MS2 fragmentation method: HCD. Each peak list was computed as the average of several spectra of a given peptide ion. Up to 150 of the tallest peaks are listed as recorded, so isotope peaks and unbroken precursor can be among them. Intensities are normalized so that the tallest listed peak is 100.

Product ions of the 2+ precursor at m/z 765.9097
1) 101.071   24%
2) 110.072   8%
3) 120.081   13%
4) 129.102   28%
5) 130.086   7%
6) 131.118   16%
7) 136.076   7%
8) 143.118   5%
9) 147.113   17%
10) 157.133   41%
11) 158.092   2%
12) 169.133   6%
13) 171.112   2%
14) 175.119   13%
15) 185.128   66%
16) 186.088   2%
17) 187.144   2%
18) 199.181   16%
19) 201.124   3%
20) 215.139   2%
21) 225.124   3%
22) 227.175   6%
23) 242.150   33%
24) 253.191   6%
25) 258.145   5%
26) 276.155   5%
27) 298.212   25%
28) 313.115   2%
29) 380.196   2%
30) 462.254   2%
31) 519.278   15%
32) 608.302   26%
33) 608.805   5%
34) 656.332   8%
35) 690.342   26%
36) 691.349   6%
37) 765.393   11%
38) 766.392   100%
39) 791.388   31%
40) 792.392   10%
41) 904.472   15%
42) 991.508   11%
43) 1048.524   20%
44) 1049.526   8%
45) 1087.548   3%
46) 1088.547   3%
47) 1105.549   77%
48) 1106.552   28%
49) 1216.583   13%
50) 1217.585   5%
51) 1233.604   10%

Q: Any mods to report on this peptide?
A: None.

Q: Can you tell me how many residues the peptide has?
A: It contains 16 residues.

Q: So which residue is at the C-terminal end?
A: Lysine [K].

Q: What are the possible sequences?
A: ALLQGGSLTGNGSVEK, probability 0.99

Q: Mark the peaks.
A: 101.071 [immonium Q], 129.102 [y1-H2O], 130.086 [y1-NH3], 147.113 [y1], 157.133 [a2], 158.092 [int QG-CO], 185.128 [b2], 186.088 [int QG], 187.144 [int LT-CO], 199.181 [int LL-CO], 201.124 [int SL], 215.139 [int LT], 227.175 [int LL], 242.150 [int LQ], 258.145 [y2-H2O], 276.155 [y2], 298.212 [b3], 462.254 [y4], 519.278 [y5], 608.302 [y13-H2O(2+)], 608.805 [y13-H2O(2+) 13C], 690.342 [y7], 691.349 [y7 13C], 791.388 [y8], 792.392 [y8 13C], 904.472 [y9], 991.508 [y10], 1048.524 [y11], 1049.526 [y11 13C], 1105.549 [y12], 1106.552 [y12 13C], 1216.583 [y13-NH3], 1217.585 [y13-NH3 13C], 1233.604 [y13]

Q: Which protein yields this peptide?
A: Antigen 43 (flu, P39180), residues 479 to 494.